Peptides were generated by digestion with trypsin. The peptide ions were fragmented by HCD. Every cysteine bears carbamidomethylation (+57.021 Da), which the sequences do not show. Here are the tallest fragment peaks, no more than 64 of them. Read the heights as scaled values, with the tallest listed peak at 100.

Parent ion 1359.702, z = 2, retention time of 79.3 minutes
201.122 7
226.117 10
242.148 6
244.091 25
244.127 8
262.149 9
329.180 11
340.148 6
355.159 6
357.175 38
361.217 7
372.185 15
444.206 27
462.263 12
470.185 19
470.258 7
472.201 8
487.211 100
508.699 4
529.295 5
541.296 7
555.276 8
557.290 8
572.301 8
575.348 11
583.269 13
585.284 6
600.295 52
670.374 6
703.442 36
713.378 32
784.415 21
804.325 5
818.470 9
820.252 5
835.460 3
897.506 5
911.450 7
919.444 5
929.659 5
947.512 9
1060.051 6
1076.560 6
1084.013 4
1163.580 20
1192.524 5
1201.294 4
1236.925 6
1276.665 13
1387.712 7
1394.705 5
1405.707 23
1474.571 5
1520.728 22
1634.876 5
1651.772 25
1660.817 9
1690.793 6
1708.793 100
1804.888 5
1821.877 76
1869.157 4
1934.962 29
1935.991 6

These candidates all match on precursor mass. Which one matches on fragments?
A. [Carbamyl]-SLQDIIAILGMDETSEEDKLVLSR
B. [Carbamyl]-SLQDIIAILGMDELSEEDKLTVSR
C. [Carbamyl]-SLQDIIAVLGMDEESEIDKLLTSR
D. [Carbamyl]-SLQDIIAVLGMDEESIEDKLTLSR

Option B: [Carbamyl]-SLQDIIAILGMDELSEEDKLTVSR.

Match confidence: 99%
Fragment ions: 487.211 b_4, 1708.793 y_15, 1821.877 y_16, 600.295 b_5, 357.175 int LQD, 703.442 y_6, 713.378 b_6, 1934.962 y_17, 1651.772 y_14, 244.091 int QD, 1405.707 y_12, 1520.728 y_13, 784.415 b_7, 1163.580 y_10, 470.185 b_4-NH3, 372.185 b_3, 1276.665 y_11, 583.269 b_5-NH3, 462.263 y_4, 575.348 y_5, 226.117 b_2-H2O, 262.149 y_2, 818.470 y_7, 947.512 y_8, 244.127 b_2, 572.301 a_5, 911.450 y_16 2+, 470.258 int LQDI, 361.217 y_3, 201.122 int LS, 355.159 b_3-NH3, 1690.793 y_15-H2O, 1076.560 y_9, 242.148 int LQ, 1060.051 y_19 2+, 897.506 b_8